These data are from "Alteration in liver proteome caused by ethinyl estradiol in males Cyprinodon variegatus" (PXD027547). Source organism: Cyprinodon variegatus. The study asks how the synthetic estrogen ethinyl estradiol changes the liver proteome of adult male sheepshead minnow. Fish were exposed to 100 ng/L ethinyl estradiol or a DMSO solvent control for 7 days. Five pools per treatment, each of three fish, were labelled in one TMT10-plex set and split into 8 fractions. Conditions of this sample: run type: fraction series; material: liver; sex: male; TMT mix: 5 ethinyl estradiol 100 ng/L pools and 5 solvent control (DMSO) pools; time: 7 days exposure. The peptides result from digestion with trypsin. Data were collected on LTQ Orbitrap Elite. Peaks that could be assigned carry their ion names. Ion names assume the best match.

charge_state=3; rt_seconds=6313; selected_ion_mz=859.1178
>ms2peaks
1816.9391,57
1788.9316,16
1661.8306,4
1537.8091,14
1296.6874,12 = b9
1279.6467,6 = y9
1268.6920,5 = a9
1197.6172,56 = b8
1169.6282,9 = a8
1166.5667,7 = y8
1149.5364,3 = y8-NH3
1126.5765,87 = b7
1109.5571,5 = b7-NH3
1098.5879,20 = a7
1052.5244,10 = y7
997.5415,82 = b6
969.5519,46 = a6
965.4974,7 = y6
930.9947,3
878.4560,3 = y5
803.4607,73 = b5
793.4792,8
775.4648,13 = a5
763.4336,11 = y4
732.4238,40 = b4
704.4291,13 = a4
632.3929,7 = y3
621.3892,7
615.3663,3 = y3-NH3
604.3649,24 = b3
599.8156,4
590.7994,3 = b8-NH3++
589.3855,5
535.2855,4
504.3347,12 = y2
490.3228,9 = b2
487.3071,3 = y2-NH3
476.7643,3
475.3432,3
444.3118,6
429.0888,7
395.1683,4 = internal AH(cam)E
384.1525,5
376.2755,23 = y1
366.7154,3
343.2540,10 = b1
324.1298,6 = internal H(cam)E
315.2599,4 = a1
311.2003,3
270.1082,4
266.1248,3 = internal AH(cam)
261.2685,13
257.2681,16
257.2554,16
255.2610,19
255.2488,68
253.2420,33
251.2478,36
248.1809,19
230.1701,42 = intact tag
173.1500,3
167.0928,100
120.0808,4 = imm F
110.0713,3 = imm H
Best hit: (tmt)-LFNQAH(cam)EAVLNSSDMQQK(tmt) (moderate)
Measured neutral mass: 2574.332 Da